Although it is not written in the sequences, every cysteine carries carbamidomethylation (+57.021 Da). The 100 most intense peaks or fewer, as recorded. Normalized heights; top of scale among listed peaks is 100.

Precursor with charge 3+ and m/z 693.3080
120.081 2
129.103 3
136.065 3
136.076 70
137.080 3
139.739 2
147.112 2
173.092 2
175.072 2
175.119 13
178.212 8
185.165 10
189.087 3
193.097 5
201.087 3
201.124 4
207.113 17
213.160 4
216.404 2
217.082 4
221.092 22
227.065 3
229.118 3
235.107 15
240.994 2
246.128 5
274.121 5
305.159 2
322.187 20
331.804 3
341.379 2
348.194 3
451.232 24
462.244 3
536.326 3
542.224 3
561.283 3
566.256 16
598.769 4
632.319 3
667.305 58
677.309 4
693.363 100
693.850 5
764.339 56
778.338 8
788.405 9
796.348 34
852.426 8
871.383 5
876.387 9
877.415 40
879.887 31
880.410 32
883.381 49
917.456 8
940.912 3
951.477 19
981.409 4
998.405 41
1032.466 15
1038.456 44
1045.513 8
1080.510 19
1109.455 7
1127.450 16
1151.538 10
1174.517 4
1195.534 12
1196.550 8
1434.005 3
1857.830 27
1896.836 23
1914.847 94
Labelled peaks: y1+ +R (175.119), y2+ +F (322.187), y3+ +E (451.232), y4+ +D (566.256), y5+ +T (667.305), y6+ +E (796.348), y7+ +S (883.381), y8+ +D (998.405), y9+ +E (1127.450), y14++ (879.887), y15+ +V (1857.830), y16+ +G (1914.847), b2+ +YG (221.092), b8+ (951.477), b9+ +E (1080.510), b10+ +D (1195.534), y2-NH3+ (305.159), y6-H2O+ (778.338), y16-H2O+ (1896.836), a2+ (193.097), int(EA-CO) (173.092), int(SE-CO) (189.087), int(EA) (201.087), int(SE) (217.082), imm(F) (120.081), imm(Y) (136.076), imm(Y) iso1 (137.080)
Candidate sequences:
1) YGVFRQEAEDSETDEFR	99%
Chemical formula: C89H128N24O34 | Monoisotopic mass: 2076.9025 Da | Mass error: -0.1 ppm | Share of listed intensity explained: 56% | Organism: Trichoplusia ni | Order not fixed by the main ion series: F4-A8

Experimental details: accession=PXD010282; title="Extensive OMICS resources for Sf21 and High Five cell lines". Species listed for the study: Spodoptera frugiperda and Trichoplusia ni. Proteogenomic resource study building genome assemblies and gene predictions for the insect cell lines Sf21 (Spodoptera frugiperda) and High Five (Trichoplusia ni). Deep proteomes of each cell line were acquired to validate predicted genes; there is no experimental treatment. Experimental condition: strain: High Five; material: cells; extract: tryptic peptides, high pH reversed-phase prefractionated; method: MaxQuant Andromeda peak list, HCD FTMS. The protease used was trypsin. Fragments with a clear isotope pattern were recalculated as singly charged ions.